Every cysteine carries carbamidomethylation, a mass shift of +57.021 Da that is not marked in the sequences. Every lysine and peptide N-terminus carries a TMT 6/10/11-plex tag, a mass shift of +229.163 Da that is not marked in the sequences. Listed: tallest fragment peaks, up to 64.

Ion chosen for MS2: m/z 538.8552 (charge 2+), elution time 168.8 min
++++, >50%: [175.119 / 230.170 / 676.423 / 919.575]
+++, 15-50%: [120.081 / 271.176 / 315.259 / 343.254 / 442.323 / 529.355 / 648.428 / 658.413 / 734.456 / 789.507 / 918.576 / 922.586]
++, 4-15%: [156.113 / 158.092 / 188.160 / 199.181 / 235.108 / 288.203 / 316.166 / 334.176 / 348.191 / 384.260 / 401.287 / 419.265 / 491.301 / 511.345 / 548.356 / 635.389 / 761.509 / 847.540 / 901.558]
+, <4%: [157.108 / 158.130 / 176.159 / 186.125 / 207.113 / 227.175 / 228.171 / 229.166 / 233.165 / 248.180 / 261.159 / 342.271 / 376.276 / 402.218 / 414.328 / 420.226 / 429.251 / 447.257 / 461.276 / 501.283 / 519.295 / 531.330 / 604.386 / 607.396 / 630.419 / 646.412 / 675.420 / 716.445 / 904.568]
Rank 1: IVSFLLR
Confidence: 99%
Runners-up: none in contention
Molecular formula: C49[13C]4H90N11[15N]O11 | Matched intensity: 75% | Bond coverage: 6 of 6 | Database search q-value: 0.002 | Neutral mass: 1075.696 Da
Peak labels:
ion	m/z
y1	175.119
b4	676.423
cleaved tag	230.170
b3	529.355
b5	789.507
y6	734.456
b1	343.254
b2	442.323
a1	315.259
y2-NH3	271.176
a4	648.428
b4-H2O	658.413
Imm-F	120.081
y1-NH3	158.092
b3-H2O	511.345
int. VSF-H2O	316.166
y5	635.389
int. SFL	348.191
a5	761.509
y3-NH3	384.260
int. SF	235.108
int. VSF	334.176
y2	288.203
y4	548.356
int. LL-CO	199.181
y3	401.287
int. LL	227.175
int. FL	261.159
int. VSFL	447.257
int. SF-CO	207.113
y4-NH3	531.330
a2	414.328
int. SFLL	461.276
int. FL-CO	233.165
y1-H2O	157.108
y6-H2O	716.445

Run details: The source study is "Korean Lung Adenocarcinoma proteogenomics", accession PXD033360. The origin of the sample is Homo sapiens. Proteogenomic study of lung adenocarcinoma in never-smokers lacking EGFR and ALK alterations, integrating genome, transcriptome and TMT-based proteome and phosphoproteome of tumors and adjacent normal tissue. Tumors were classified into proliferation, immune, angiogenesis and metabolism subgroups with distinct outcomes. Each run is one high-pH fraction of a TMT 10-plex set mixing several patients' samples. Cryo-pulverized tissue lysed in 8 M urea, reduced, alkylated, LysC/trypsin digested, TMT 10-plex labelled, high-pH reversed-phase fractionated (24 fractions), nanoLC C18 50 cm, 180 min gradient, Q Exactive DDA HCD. The sample: material: lung tissue; clinical group: never-smoker lung adenocarcinoma without EGFR or ALK alteration; extract: tryptic peptides, high-pH reversed-phase fraction, global proteome; fraction: 12. The protease used was trypsin. Instrument and fragmentation method: Q Exactive, HCD.